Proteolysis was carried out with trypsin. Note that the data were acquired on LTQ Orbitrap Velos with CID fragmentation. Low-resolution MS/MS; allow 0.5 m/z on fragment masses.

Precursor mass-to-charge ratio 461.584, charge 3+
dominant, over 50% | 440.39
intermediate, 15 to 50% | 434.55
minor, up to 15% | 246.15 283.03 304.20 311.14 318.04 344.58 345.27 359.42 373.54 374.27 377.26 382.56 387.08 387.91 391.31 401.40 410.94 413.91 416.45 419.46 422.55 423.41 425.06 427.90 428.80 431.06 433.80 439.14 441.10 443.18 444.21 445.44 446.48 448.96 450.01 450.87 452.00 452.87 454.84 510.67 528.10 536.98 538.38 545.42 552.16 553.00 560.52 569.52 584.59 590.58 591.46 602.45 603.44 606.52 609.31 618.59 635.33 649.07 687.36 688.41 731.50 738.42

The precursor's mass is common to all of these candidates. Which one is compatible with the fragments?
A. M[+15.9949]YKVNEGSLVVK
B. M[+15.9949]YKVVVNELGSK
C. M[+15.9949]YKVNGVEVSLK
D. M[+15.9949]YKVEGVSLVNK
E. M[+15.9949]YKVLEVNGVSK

A
Per candidate, the matched b and y ions number 14 for A, 7 for B, 8 for C, 7 for D and 8 for E.

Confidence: firm
Fragment ions: {"345.27": "y3+", "545.42": "y5+", "602.45": "y6+", "731.50": "y7+", "439.14": "b3+", "538.38": "b4+", "440.39": "y4-H2O+", "603.44": "y6+ isotope"}